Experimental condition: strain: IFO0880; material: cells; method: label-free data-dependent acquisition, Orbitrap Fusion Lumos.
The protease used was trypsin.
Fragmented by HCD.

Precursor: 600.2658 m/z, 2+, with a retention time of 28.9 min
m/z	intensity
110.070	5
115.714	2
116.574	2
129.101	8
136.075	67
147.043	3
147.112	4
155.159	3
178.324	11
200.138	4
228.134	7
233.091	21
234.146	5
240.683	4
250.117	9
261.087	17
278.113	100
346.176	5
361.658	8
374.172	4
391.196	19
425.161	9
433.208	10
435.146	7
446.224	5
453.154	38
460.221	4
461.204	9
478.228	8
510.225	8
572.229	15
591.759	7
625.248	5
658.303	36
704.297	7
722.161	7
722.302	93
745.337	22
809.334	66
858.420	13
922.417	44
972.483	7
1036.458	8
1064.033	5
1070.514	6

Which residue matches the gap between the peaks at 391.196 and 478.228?
A gap of 87.032 fits serine (S), residue mass 87.032.

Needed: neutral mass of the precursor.
1198.517 Da, i.e. (m/z − 1.00728) × 2.

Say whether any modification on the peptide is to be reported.
Yes, this peptide carries oxidation on M8.

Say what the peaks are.
147.112: y1; 234.146: y2; 510.225: y4; 625.248: y5; 722.302: y6; 361.658: y6(2+); 809.334: y7; 922.417: y8; 1036.458: y9; 278.113: b2; 391.196: b3; 478.228: b4; 129.101: y1-H2O; 446.224: y4-CH4SO; 658.303: y6-CH4SO; 704.297: y6-H2O; 745.337: y7-CH4SO; 858.420: y8-CH4SO; 261.087: b2-NH3; 374.172: b3-NH3; 460.221: b4-H2O; 461.204: b4-NH3; 250.117: a2; 200.138: int(NL-CO); 228.134: int(NL); 136.075: imm Y

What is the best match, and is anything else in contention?
YNLSPDEM[+15.9949]SK
Probability: 0.99
Alternative assignments: none